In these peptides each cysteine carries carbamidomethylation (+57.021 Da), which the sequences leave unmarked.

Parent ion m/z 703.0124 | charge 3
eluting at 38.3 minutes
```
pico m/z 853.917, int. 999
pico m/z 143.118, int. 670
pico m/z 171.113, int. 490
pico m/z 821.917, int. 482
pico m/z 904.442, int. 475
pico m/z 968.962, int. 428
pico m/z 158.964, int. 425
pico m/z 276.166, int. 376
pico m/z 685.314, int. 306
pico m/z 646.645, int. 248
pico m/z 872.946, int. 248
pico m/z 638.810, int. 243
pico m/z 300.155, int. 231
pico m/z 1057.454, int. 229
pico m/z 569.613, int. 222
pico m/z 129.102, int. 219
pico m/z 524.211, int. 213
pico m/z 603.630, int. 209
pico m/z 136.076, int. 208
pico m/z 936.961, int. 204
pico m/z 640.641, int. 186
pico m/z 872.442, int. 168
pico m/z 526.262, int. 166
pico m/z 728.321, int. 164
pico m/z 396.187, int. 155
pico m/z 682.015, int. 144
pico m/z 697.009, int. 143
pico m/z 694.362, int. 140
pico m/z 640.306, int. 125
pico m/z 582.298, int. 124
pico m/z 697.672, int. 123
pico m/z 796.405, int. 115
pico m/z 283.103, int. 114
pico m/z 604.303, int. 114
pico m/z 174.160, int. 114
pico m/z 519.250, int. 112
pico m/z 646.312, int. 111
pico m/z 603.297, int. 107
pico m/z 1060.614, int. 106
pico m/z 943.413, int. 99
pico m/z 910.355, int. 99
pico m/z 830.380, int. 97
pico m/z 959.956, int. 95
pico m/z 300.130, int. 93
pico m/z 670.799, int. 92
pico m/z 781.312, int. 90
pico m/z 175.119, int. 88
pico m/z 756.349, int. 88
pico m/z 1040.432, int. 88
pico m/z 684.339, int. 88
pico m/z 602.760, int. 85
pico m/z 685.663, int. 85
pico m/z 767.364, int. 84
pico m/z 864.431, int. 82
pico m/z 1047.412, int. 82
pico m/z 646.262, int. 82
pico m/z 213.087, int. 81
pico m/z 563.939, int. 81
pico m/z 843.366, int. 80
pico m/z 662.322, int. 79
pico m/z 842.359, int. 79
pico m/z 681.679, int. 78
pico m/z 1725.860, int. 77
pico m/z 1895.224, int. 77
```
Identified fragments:
143.12 → a2
171.11 → b2
175.12 → y1
276.17 → y2
300.16 → b3
519.25 → y4
524.21 → y8 2+
603.30 → y15 3+
603.63 → y15 3+ isotope
646.31 → y16 3+
646.65 → y16 3+ isotope
670.80 → y11 2+
681.68 → precursor-CH4SO 3+
682.02 → precursor-CH4SO 3+ isotope
697.01 → precursor-H2O 3+
781.31 → y6
821.92 → y14-CH4SO 2+
853.92 → y14 2+
872.44 → y15-CH4SO 2+
872.95 → y15-CH4SO 2+ isotope
904.44 → y15 2+
910.36 → y7
936.96 → y16-CH4SO 2+
959.96 → y16-H2O 2+
968.96 → y16 2+
1047.41 → y8
1060.61 → b10
Rank 1: GLETPLRPPVHEM(+15.99)DNETR [almost certain]
Formula: C88H143N27O31S
Explained intensity: 58%
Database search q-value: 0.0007
Observed mass: 2106.015 Da
Order not fixed by the main ion series: G1-L2, P5-R7, P8-V10, M13-D14, N15-E16

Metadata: The peptides result from digestion with trypsin. Spectra from Q Exactive HF.